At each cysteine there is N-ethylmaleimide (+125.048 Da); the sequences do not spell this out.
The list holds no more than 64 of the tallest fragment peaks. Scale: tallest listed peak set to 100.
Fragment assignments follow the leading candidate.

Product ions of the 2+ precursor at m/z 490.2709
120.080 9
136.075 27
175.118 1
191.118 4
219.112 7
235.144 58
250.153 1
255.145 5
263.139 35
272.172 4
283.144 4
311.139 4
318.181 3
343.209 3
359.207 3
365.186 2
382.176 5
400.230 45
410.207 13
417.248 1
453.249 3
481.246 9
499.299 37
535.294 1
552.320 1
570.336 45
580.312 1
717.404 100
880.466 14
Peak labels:
Imm-F 120.080
Imm-Y 136.075
y1 175.118
internal FA-CO 191.118
internal FA 219.112
a2 235.144
y5²⁺ 250.153
y2-NH3 255.145
b2 263.139
y2 272.172
internal YF-CO 283.144
internal YF 311.139
internal FAV 318.181
y3 343.209
y7²⁺ 359.207
internal YFA 382.176
y4 400.230
b3 410.207
a4 453.249
b4 481.246
y5 499.299
a5 552.320
y6 570.336
b5 580.312
y7 717.404
y8 880.466
Peptide call: VYFAVGAPR (very strong, 99%)
Formula: C47H70N12O11
Monoisotopic mass: 978.5287 Da
Mass error: -1.5 ppm
Matched intensity: 99%
Observed mass: 978.527 Da
Residues whose order the peaks leave open: none

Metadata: The study covers Yarrowia lipolytica and Rhodotorula toruloides. The sample: strain: IFO0880; material: cells; method: label-free data-dependent acquisition, Orbitrap Fusion Lumos. The protease used was trypsin. Ions fragmented via HCD.